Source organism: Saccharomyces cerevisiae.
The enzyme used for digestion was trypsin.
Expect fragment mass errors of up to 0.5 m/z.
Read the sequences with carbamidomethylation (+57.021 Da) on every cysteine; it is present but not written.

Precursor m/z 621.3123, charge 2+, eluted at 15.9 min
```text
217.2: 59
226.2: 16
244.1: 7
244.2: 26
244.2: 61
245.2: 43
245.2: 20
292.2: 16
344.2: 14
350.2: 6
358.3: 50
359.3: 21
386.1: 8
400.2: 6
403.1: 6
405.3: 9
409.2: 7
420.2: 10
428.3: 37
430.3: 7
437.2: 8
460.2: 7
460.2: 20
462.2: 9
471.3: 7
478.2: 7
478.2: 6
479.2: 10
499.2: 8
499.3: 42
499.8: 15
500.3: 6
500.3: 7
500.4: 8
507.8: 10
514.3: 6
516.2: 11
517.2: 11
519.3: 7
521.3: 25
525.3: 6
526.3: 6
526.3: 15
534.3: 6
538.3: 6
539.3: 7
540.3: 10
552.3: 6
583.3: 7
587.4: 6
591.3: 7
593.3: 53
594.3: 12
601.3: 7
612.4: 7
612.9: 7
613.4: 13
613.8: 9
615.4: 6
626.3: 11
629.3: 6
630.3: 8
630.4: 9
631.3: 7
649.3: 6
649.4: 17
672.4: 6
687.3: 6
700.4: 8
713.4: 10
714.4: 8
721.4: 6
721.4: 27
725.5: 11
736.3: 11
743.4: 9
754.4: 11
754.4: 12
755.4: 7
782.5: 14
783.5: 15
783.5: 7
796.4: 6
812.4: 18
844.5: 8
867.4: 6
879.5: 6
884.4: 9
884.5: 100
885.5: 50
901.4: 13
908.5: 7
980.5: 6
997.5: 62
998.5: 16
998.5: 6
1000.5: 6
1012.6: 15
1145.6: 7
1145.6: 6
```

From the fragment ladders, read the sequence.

For the precursor at m/z 621.3123 in charge state 2+, the neutral mass is 1240.610 Da.

y series, C-terminal residue first, counted from water plus a proton (19.018):
y2 244.2: +225.2 = a gap that fits K/Q + P (order open)
y3 359.3: +115.1 = D
y4 430.3: +71.0 = A
y5 593.3: +163.0 = Y
y6 721.4: +128.1 = K/Q
y7 884.5: +163.1 = Y
y8 997.5: +113.0 = L/I
From the end of the y ladder to the whole peptide (MH+): 244.1 = a gap that fits D + E, or F + P, or L/I + M, or M(+15.99) + P (order open)

b series from the N-terminal end, starting value H+ (1.007):
b 358.3: +357.3 = a gap, not read here
b 521.3: +163.0 = Y
b 649.4: +128.1 = K/Q
b 812.4: +163.0 = Y
b 998.5: +186.1 = a gap that fits W, or A + D, or E + G, or S + V (order open)
Going from the last b ion to the whole peptide (MH+ minus water): 225.1 = a gap that fits K/Q + P (order open)

What the steps support is (244.1 Da)LY(K/Q)YAD(225.2 Da); they leave the rest open. Mass does not tell L from I, so L stands for either.

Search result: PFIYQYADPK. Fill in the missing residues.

- PF: calculated 244.121, observed 244.1
- PK: calculated 225.148, observed 225.2
Total: 1240.613 Da calculated, 1240.610 Da from the precursor.

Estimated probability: 0.99
Ions assigned: a(2) at 217.2; y(2)-H2O at 226.2; y(2) at 244.2; b(3) at 358.3; y(3) at 359.3; y(4) at 430.3; y(8)^2 at 499.3; b(4) at 521.3; y(5) at 593.3; y(5)+i at 594.3; p-H2O^2 at 612.4; b(5) at 649.4; y(6) at 721.4; b(6) at 812.4; y(7)-NH3 at 867.4; y(7) at 884.5; y(7)+i at 885.5; y(8) at 997.5; b(8) at 998.5